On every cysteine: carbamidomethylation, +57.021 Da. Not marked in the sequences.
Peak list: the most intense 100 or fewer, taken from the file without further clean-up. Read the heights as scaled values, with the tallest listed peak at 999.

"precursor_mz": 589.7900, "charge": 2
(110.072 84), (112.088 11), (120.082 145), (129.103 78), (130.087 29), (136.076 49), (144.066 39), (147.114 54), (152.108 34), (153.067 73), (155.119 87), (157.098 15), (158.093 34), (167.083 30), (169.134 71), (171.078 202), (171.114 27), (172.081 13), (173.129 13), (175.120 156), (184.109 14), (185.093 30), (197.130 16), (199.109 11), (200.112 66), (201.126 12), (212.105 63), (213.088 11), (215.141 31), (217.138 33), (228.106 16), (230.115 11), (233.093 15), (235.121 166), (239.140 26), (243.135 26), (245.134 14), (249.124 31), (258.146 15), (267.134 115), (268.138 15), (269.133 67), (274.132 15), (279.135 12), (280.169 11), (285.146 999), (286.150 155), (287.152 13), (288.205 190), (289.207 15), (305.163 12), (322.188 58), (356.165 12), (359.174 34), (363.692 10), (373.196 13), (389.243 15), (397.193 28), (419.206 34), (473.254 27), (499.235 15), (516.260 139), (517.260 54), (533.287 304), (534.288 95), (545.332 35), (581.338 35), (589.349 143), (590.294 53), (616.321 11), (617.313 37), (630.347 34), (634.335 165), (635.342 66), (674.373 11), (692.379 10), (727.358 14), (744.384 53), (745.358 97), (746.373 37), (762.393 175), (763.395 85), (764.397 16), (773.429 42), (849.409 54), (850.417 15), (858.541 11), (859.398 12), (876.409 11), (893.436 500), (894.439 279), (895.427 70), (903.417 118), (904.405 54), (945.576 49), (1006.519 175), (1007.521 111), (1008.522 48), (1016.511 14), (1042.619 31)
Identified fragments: 175.120 is y1 +R; 322.188 is y2 +F; 533.287 is y4 +PN; 634.335 is y5 +T; 762.393 is y6 +Q; 893.436 is y7 +M; 1006.519 is y8 +L; 158.093 is y1-NH3; 305.163 is y2-NH3; 419.206 is y3-NH3; 516.260 is y4-NH3; 616.321 is y5-H2O; 617.313 is y5-NH3; 744.384 is y6-H2O; 876.409 is y7-NH3; 258.146 is a2; 359.174 is PNF internal; 373.196 is LMQ internal; 112.088 is imm R-NH3; 120.082 is imm F; 517.260 is y4-NH3+i; 534.288 is y4+i; 635.342 is y5+i; 763.395 is y6+i; 764.397 is y6+2i; 894.439 is y7+i; 1007.521 is y8+i; 1008.522 is y8+2i
Candidate: [+43.0058]-ELMQTPNFR (0.99)
Modified residues: carbamylation on the N-terminus
Calculated monoisotopic mass: 1177.5550 Da
Precursor error: +8.9 ppm
Organism: Homo sapiens
Precursor neutral mass: 1177.565 Da
Stretches of unproven order: P6-N7

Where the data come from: Sample species: Homo sapiens. Proteolytic enzyme: trypsin. Peptide fragmentation: HCD.